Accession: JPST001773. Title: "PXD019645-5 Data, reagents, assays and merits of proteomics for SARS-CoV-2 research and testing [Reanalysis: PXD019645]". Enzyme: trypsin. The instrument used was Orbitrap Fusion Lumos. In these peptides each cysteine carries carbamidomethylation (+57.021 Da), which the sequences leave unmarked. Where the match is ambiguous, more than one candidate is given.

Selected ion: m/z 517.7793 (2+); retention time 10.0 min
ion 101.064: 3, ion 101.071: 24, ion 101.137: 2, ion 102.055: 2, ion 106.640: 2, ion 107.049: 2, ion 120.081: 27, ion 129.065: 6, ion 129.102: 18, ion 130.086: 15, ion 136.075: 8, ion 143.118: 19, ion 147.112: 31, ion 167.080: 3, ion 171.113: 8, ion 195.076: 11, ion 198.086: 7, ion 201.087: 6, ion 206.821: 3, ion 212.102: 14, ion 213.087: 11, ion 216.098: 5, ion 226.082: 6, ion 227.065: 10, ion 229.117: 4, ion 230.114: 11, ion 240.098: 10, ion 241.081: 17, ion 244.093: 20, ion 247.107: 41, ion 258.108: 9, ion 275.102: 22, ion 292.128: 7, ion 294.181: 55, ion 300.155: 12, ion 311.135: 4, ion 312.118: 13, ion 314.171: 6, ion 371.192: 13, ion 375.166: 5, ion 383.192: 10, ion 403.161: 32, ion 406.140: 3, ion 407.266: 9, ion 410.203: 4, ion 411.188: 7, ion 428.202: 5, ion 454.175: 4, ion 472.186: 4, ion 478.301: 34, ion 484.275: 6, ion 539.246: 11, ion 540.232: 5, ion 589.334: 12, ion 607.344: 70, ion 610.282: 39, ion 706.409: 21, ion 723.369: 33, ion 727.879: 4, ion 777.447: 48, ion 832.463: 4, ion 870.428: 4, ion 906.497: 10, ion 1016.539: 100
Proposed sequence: QEAVEALFK (0.99)
Monoisotopic mass: 1033.5444 Da | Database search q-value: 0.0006 | Residues whose order the peaks leave open: none
Assigned peaks: y1 147.11, y2 294.18, y3 407.27, y4 478.30, y5 607.34, y6 706.41, y7 777.45, y8 906.50, b2 258.11, y1-H2O 129.10, y1-NH3 130.09, y5-H2O 589.33, b2-H2O 240.10, b2-NH3 241.08, b3-H2O 311.14, b3-NH3 312.12, b4-H2O 410.20, b4-NH3 411.19, b5-H2O 539.25, b5-NH3 540.23, b6-H2O 610.28, b7-H2O 723.37, b8-H2O 870.43, a1 101.07, a2 230.11, int(AV-CO) 143.12, int(AV) 171.11, int(EA) 201.09, int(VE) 229.12, int(EAV) 300.16, int(EAL) 314.17, int(AVEA) 371.19, E immonium 102.06, F immonium 120.08